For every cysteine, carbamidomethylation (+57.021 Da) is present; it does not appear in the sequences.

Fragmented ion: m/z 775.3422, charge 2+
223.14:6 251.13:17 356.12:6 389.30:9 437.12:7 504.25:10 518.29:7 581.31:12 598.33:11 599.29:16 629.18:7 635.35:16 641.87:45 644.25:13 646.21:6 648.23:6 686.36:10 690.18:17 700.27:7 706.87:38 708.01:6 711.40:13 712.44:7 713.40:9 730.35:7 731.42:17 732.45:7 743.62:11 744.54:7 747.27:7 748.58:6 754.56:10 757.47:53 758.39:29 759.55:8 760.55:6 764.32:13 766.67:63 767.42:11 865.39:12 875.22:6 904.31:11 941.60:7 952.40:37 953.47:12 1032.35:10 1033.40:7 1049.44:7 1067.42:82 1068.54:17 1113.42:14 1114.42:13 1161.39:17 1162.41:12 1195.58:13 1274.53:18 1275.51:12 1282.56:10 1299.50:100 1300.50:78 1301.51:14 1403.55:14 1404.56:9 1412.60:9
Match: HIGECCFQEIEK (0.99)
Formula: C65H100N18O22S2
Calculated monoisotopic mass: 1548.6701 Da
Precursor error: -0.2 ppm
Matched intensity: 44%
Cleavages seen: 8 of 11
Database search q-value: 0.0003
Observed mass: 1548.670 Da
Assignments: 1299.50 y10+, 1300.50 y10+ 13C, 766.67 prec-H2O++, 706.87 y11++, 1274.53 b10+, 251.13 b2+, 1161.39 b9+, 1113.42 y8+, 1403.55 b11+, 1275.51 b10+ 13C, 581.31 b9++, 1162.41 b9+ 13C, 904.31 b7+, 1282.56 y10-NH3+, 1032.35 b8+, 1412.60 y11+, 1404.56 b11+ 13C, 389.30 y3+, 518.29 y4+, 437.12 b4+, 1033.40 b8+ 13C, 646.21 y5+, 223.14 a2+

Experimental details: Sample details: run type: standard; material: synthetic tryptic peptide pool. Run on Orbitrap Fusion ETD, fragmented with CID. Expect fragment mass errors of up to 0.5 m/z. Origin: chemical peptide synthesis.